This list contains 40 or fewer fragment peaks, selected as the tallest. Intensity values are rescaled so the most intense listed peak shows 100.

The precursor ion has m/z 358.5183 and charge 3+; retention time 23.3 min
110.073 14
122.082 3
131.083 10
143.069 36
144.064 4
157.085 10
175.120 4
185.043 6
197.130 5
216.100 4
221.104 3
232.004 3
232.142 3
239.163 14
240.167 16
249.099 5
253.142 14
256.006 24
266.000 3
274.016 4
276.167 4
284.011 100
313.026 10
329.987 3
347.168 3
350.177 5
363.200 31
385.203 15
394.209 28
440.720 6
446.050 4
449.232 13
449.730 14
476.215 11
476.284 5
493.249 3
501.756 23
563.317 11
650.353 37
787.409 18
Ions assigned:
175.120	y1 +R
276.167	y2 +T
363.200	y3 +S
476.284	y4 +L
563.317	y5 +S
650.353	y6 +S
787.409	y7 +H
394.209	y7++
501.756	y9++ +SQ
385.203	y7-H2O++
449.232	y8-H2O++
449.730	y8-NH3++
347.168	b7-H2O++
131.083	a2
216.100	internal-SQ
110.073	imm H
First choice: ASQHSSLSTR [confident]
Mods: none | Formula: C42H72N16O17 | Calculated mass: 1072.5261 Da | Precursor error: +6.4 ppm | Matched intensity: 44% | Protein match: Thioredoxin domain-containing protein 15 (TXNDC15, Q96J42) | Organism: Homo sapiens | Precursor neutral mass: 1072.533 Da | Order taken from the database: S2-Q3

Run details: The sample under study is from Homo sapiens. Peptide fragmentation: HCD.